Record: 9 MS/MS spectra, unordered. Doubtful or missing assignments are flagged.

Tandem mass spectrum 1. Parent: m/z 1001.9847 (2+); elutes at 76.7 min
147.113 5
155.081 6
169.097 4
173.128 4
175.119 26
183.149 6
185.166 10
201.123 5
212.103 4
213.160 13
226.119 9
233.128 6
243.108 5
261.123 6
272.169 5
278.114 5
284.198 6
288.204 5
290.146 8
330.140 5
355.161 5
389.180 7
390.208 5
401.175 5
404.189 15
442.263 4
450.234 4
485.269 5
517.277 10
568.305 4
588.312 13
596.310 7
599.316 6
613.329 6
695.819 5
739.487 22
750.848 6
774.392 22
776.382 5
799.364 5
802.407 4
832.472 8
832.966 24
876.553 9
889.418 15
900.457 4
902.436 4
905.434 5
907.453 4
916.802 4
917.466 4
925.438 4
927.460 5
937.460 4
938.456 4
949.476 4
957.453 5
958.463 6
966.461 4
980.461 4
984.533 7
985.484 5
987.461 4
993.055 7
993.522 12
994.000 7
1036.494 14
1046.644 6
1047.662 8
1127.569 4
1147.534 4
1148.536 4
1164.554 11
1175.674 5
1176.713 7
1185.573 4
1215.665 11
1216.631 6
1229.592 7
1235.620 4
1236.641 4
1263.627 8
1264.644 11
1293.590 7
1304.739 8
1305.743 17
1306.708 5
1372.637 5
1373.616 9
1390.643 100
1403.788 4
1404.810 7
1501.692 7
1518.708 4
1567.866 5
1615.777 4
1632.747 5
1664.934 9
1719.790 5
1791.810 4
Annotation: 175.119: y1, 290.146: y2, 404.189: y3, 517.277: y4, 588.312: y5, 774.392: y6, 889.418: y7, 1036.494: y8, 1164.554: y9, 1293.590: y10, 1390.643: y11, 695.819: y11^2, 1518.708: y12, 1632.747: y13, 1719.790: y14, 213.160: b2, 284.198: b3, 485.269: b5, 613.329: b6, 1229.592: b11, 1147.534: y9-NH3, 1372.637: y11-H2O, 1373.616: y11-NH3, 1501.692: y12-NH3, 750.848: y12-H2O^2, 596.310: b6-NH3, 949.476: b9-H2O, 185.166: a2, 226.119: internal-QP, 243.108: internal-NQ, 330.140: internal-SNQ, 355.161: internal-QPE, 1148.536: y9-NH3 isotope
Potential peptides:
* VLASNQPEQFDWAINDR (0.99)
Bonds covered: 15 of 16
Protein match: ATPase family AAA domain-containing protein 3A (ATAD3A, Q9NVI7)
Residues: 450-466
Measured neutral mass: 2001.955 Da

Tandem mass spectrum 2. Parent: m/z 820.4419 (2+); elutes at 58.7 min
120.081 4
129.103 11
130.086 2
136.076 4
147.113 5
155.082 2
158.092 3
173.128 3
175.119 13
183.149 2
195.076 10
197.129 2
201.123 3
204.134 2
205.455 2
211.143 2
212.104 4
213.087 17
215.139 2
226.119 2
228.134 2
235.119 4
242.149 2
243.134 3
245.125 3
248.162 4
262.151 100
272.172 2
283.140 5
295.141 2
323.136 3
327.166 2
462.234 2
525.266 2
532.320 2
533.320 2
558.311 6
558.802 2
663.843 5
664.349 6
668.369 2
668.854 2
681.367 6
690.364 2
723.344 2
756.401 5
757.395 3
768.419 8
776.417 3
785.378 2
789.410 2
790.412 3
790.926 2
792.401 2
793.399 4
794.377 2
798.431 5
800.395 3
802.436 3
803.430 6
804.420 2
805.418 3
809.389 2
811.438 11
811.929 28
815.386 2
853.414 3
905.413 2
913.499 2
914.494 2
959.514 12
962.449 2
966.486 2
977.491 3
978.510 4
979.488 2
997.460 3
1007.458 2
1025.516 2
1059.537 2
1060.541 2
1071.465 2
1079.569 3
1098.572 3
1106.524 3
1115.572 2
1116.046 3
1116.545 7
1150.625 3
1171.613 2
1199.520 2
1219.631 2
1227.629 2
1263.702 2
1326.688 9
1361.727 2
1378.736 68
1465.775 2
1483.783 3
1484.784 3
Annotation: 175.119: y1, 262.151: y2, 959.514: y9, 558.311: y10^2, 155.082: b2, 283.140: b3, 525.266: b5, 681.367: b6, 1150.625: b11, 1263.702: b12, 1378.736: b13, 1465.775: b14, 158.092: y1-NH3, 245.125: y2-NH3, 1227.629: y11-NH3, 811.438: p-H2O^2, 811.929: p-NH3^2, 173.128: internal-SL-CO, 201.123: internal-SL, 215.139: internal-LE-CO, 242.149: internal-QL, 243.134: internal-LE
Potential peptides:
* PGQLERPTSLALDSR (0.99)
Bonds covered: 8 of 14
Protein match: Unconventional myosin-IXb (MYO9B, Q13459)
Residues: 1245-1259
Measured neutral mass: 1638.869 Da

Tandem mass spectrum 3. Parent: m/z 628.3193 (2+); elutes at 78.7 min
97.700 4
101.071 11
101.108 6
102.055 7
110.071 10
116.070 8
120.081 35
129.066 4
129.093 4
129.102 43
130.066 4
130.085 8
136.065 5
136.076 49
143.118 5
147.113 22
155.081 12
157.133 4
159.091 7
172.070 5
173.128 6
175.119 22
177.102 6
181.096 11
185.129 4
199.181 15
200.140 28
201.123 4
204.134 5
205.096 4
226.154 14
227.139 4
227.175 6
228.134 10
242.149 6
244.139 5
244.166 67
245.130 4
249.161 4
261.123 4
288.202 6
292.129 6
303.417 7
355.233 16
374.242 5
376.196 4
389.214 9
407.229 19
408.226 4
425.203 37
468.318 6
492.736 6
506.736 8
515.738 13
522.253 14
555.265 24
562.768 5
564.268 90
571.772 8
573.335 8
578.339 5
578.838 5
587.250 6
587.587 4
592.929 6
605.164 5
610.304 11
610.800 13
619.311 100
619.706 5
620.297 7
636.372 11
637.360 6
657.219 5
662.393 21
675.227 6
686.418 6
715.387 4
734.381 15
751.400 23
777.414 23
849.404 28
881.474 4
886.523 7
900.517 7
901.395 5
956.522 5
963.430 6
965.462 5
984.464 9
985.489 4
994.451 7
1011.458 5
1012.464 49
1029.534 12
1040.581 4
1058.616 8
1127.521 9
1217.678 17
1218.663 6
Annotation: 147.113: y1, 244.166: y2, 407.229: y3, 522.253: y4, 675.227: y5, 901.395: y7, 571.772: y9^2, 227.175: b2, 355.233: b3, 468.318: b4, 734.381: b6, 849.404: b7, 1012.464: b8, 129.102: y1-H2O, 130.085: y1-NH3, 226.154: y2-H2O, 227.139: y2-NH3, 657.219: y5-H2O, 562.768: y9-H2O^2, 994.451: b8-H2O, 199.181: a2, 984.464: a8, 619.311: p-H2O^2, 101.071: imm Q, 101.108: imm K, 136.076: imm Y
Potential peptides:
* IIQLLDDYPK with a calcium ion in place of two protons (+37.947 Da); the site is not settled (0.90)
Measured neutral mass: 1254.624 Da

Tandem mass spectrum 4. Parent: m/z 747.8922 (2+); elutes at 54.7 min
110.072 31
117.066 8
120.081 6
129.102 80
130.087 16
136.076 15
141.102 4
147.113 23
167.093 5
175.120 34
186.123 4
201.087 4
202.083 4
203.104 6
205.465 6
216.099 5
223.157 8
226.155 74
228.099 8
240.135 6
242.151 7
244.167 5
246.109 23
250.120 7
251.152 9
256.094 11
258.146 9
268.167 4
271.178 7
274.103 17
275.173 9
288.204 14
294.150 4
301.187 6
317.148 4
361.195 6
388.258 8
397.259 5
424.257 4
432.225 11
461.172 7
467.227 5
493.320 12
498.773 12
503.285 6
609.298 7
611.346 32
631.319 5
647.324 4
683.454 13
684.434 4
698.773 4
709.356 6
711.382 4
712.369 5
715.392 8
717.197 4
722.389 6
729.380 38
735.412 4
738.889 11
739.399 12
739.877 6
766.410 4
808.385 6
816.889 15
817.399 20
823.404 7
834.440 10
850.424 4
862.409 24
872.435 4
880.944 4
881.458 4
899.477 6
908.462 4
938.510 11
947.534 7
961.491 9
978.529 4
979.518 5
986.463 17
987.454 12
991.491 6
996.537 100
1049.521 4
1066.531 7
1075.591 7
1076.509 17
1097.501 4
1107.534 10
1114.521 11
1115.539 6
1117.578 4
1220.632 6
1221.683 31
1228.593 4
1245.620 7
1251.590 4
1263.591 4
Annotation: 147.113: y1, 275.173: y2, 388.258: y3, 503.285: y4, 729.380: y6, 899.477: y8, 996.537: y9, 498.773: y9^2, 1221.683: y11, 611.346: y11^2, 274.103: b2, 766.410: b7, 1107.534: b10, 1220.632: b11, 129.102: y1-H2O, 130.087: y1-NH3, 258.146: y2-NH3, 978.529: y9-H2O, 979.518: y9-NH3, 256.094: b2-H2O, 117.066: a1, 246.109: a2, 738.889: p-H2O^2, 268.167: internal-PGL
Potential peptides:
* (cam)-SEPKPGLPEDLQK (0.40)
* SE(cam)PKPGLPEDLQK (0.30)
Same sequence; the site is what is uncertain.
Measured neutral mass: 1493.770 Da

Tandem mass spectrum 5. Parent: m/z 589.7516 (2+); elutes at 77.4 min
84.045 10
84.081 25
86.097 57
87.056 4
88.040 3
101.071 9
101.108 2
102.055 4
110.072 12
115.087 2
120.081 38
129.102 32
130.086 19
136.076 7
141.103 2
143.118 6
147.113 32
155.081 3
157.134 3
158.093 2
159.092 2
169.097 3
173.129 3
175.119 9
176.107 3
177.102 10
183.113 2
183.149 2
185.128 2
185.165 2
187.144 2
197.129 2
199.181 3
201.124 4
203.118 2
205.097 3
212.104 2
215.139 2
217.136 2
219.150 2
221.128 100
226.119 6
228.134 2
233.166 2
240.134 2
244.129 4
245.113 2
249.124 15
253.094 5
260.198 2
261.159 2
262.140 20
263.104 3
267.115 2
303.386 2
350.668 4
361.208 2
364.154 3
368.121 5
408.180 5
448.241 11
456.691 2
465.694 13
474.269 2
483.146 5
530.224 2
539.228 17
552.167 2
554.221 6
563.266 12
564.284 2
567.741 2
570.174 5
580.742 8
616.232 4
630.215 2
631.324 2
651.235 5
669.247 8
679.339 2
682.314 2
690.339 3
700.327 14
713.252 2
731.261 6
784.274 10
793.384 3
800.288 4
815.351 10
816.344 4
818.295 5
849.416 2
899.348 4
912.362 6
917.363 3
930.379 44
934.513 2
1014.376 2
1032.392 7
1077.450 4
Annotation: 147.113: y1, 262.140: y2, 361.208: y3, 448.241: y4, 563.266: y5, 700.327: y6, 350.668: y6^2, 815.351: y7, 408.180: y7^2, 930.379: y8, 465.694: y8^2, 1077.450: y9, 539.228: y9^2, 249.124: b2, 364.154: b3, 616.232: b5, 731.261: b6, 818.295: b7, 917.363: b8, 1032.392: b9, 129.102: y1-H2O, 130.086: y1-NH3, 244.129: y2-H2O, 245.113: y2-NH3, 682.314: y6-H2O, 912.362: y8-H2O, 456.691: y8-H2O^2, 530.224: y9-H2O^2, 713.252: b6-H2O, 800.288: b7-H2O, 899.348: b8-H2O, 1014.376: b9-H2O, 221.128: a2, 580.742: p-H2O^2, 253.094: internal-DH, 263.104: internal-FD, 368.121: internal-DDH, 483.146: internal-DDHD, 84.081: imm K-NH3, 88.040: imm D, 101.108: imm K, 110.072: imm H, 120.081: imm F
Potential peptides:
* TFDDHDSVDK (0.99)
Bonds covered: 9 of 9
Measured neutral mass: 1177.489 Da

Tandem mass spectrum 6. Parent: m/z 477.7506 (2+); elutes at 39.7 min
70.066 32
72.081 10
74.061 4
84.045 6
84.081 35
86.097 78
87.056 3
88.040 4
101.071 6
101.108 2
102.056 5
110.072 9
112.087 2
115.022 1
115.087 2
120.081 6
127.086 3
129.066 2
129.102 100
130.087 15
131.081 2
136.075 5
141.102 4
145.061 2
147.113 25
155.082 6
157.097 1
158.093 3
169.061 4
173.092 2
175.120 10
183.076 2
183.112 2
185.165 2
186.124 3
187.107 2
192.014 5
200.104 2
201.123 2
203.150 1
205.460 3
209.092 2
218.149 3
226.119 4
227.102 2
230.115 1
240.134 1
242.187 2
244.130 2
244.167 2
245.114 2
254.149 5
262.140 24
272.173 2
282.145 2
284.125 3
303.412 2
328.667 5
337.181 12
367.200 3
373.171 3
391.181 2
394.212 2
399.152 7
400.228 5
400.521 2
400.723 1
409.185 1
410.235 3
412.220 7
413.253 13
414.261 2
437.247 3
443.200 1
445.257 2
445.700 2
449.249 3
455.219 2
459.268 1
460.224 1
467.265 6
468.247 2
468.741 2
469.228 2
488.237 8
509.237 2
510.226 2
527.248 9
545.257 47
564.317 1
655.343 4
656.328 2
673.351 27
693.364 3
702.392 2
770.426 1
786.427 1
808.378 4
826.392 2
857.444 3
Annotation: 147.113: y1, 262.140: y2, 391.181: y3, 488.237: y4, 545.257: y5, 673.351: y6, 337.181: y6^2, 786.427: y7, 169.061: b2, 282.145: b3, 410.235: b4, 467.265: b5, 564.317: b6, 693.364: b7, 808.378: b8, 129.102: y1-H2O, 130.087: y1-NH3, 244.130: y2-H2O, 245.114: y2-NH3, 373.171: y3-H2O, 527.248: y5-H2O, 655.343: y6-H2O, 656.328: y6-NH3, 328.667: y6-NH3^2, 449.249: b5-H2O, 254.149: a3, 468.741: p-H2O^2, 469.228: p-NH3^2, 127.086: internal-GP-CO, 155.082: internal-GP, 186.124: internal-KG, 209.092: internal-PE-H2O, 227.102: internal-PE, 242.187: internal-IK, 284.125: internal-GPE, 399.152: internal-GPED, 412.220: internal-KGPE, 70.066: imm P, 84.045: imm E-H2O, 84.081: imm K-NH3, 86.097: imm L/I, 88.040: imm D, 101.108: imm K, 102.056: imm E
Potential peptides:
* AD(-h2o)IKGPEDK (0.90)
Bonds covered: 7 of 8
Protein match: ATP synthase F(1) complex subunit gamma, mitochondrial (ATP5F1C, P36542)
Residues: 80-88
Measured neutral mass: 953.487 Da

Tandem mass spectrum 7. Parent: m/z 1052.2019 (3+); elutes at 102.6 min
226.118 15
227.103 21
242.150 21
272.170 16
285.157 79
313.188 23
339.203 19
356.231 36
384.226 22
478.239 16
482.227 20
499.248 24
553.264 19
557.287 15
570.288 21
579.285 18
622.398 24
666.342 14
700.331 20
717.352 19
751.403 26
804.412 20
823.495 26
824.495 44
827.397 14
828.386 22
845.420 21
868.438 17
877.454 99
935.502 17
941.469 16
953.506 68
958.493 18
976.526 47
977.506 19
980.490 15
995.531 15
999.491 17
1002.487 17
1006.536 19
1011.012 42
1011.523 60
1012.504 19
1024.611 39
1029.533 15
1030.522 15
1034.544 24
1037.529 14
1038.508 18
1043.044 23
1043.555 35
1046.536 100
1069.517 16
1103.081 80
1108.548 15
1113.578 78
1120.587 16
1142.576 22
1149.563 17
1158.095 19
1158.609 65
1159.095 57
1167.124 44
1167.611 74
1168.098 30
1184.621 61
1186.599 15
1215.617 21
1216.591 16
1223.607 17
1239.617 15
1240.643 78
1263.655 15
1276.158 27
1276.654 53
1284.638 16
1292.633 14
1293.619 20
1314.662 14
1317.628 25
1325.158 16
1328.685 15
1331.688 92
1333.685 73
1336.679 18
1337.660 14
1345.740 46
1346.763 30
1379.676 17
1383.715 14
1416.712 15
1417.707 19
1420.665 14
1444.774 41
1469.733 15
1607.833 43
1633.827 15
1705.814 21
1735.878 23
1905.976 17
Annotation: 868.438: y7, 1379.676: y12, 977.506: y17^2, 1328.685: y23^2, 285.157: b3, 384.226: b4, 499.248: b5, 570.288: b6, 717.352: b7, 845.420: b8, 958.493: b9, 1029.533: b10, 1215.617: y11-NH3, 1284.638: y22-NH3^2, 482.227: b5-NH3, 553.264: b6-NH3, 700.331: b7-NH3, 827.397: b8-H2O, 828.386: b8-NH3, 941.469: b9-NH3, 1011.523: b10-H2O, 1012.504: b10-NH3, 1905.976: b17-NH3, 356.231: a4, 1046.536: p-NH3^3, 313.188: internal-QLA
Potential peptides:
* LGNVDAFQLAD(cam)GLQYIFAHVGQLTGMYR (0.25)
* LGNVDAFQLADGLQYIFAH(cam)VGQLTGMYR (0.10)
Same sequence; the site is what is uncertain.
Measured neutral mass: 3153.584 Da

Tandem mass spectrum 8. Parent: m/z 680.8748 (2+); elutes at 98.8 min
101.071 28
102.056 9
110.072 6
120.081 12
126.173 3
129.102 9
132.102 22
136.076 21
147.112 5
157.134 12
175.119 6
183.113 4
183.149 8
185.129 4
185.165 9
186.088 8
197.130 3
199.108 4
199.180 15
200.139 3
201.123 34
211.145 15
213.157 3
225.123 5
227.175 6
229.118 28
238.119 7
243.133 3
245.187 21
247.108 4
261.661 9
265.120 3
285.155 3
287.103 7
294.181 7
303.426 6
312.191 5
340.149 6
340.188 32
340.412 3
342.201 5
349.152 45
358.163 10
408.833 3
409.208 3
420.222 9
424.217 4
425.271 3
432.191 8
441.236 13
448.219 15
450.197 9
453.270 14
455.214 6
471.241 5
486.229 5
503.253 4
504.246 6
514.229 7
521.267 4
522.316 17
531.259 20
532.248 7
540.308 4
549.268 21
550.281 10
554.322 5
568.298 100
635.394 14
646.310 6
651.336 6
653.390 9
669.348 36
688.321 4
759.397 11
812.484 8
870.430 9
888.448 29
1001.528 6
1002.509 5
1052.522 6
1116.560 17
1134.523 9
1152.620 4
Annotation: 132.102: y1, 245.187: y2, 812.484: y7, 349.152: b3, 448.219: b4, 549.268: b5, 759.397: b7, 888.448: b8, 1001.528: b9, 1116.560: b10, 227.175: y2-H2O, 342.201: y3-H2O, 531.259: b5-H2O, 532.248: b5-NH3, 870.430: b8-H2O, 420.222: a4, 285.155: internal-GQV, 294.181: internal-TPL-H2O, 312.191: internal-TPL, 340.149: internal-EID-H2O, 340.188: internal-PLE, 358.163: internal-EID, 441.236: internal-TPLE, 453.270: internal-PLEI, 568.298: internal-PLEID, 101.071: imm Q, 102.056: imm E, 136.076: imm Y
Potential peptides:
* YGQVTPLEIDIL (0.99)
Bonds covered: 8 of 11
Protein match: Electrogenic aspartate/glutamate antiporter SLC25A12, mitochondrial (SLC25A12, O75746)
Residues: 260-271
Measured neutral mass: 1359.735 Da

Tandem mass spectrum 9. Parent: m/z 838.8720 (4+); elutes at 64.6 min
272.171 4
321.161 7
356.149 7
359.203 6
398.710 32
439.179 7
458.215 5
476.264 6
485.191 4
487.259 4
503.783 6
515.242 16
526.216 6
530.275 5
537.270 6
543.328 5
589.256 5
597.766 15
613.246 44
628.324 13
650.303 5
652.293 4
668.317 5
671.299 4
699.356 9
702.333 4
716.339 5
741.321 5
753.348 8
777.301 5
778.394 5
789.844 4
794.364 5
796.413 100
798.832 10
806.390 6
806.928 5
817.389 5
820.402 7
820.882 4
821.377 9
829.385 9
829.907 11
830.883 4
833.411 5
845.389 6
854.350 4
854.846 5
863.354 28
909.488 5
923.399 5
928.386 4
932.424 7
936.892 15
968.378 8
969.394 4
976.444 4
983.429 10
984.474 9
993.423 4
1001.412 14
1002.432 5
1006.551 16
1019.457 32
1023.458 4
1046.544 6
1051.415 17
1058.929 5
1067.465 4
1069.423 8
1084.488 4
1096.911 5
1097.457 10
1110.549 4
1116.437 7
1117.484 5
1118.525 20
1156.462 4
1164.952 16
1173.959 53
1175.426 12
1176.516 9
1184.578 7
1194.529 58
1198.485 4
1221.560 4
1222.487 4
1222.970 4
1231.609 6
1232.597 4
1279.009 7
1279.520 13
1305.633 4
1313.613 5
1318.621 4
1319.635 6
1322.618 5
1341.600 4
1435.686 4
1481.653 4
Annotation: 321.161: y2, 458.215: y3, 515.242: y4, 628.324: y5, 699.356: y6, 796.413: y7, 398.710: y7^2, 909.488: y8, 1006.551: y9, 503.783: y9^2, 1067.465: y18^2, 702.333: b7, 976.444: b9, 1481.653: b13, 741.321: b13^2, 798.832: b14^2, 863.354: b15^2, 936.892: b16^2, 1001.412: b17^2, 1058.929: b18^2, 1116.437: b19^2, 1173.959: b20^2, 1222.487: b21^2, 1279.009: b22^2, 821.377: b8-H2O, 854.350: b15-H2O^2, 854.846: b15-NH3^2, 928.386: b16-NH3^2, 1164.952: b20-H2O^2, 476.264: internal-PAIGH, 1279.520: b22^2 isotope
Potential peptides:
* GPPQQHGHHNEFDDEFEDDDPLPAIGHC(pam)K (0.50)
Measured neutral mass: 3351.459 Da

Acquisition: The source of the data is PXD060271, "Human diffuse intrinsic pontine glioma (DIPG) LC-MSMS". The biological material was derived from Homo sapiens. Recorded for this sample: material: cells; extract: anti-Flag immunoprecipitation. The digesting enzyme was trypsin. Instrument used: Q Exactive HF. Fragmentation used: HCD.